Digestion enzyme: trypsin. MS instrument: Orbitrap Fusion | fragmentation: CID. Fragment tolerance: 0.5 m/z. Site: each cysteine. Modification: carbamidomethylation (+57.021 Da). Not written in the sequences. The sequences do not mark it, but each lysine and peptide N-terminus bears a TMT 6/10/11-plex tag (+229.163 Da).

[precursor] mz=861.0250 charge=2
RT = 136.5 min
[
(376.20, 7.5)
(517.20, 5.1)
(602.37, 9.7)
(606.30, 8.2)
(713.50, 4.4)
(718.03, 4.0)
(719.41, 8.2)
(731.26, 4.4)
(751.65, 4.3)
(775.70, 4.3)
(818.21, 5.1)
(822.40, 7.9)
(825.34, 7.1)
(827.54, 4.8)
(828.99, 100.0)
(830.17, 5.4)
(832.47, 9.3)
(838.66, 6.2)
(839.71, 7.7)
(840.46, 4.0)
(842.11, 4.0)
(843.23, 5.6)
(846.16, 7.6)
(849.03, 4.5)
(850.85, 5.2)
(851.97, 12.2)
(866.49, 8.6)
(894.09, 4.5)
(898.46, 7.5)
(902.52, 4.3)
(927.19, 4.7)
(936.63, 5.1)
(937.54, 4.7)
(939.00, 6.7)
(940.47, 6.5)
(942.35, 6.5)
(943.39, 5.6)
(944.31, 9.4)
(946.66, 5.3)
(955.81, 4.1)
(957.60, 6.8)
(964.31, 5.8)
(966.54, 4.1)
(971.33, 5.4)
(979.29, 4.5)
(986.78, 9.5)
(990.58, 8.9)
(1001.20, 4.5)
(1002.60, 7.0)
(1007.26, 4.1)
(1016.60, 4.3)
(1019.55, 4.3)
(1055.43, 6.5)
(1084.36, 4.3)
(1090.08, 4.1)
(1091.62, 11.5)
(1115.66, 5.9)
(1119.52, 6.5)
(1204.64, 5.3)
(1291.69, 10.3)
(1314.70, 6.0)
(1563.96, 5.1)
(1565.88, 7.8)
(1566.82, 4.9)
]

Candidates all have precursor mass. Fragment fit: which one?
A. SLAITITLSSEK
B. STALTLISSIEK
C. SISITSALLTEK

C
Count the b and y ions that match: 3 for A, 4 for B and 13 for C.

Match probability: 0.99
What each peak is: 376.20: y1 | 517.20: b3 | 602.37: a4 | 606.30: y3 | 713.50: b5-H2O | 719.41: y4 | 731.26: b5 | 832.47: y5 | 851.97: p-H2O++ | 990.58: y7 | 1002.60: b8 | 1091.62: y8 | 1115.66: b9 | 1204.64: y9 | 1291.69: y10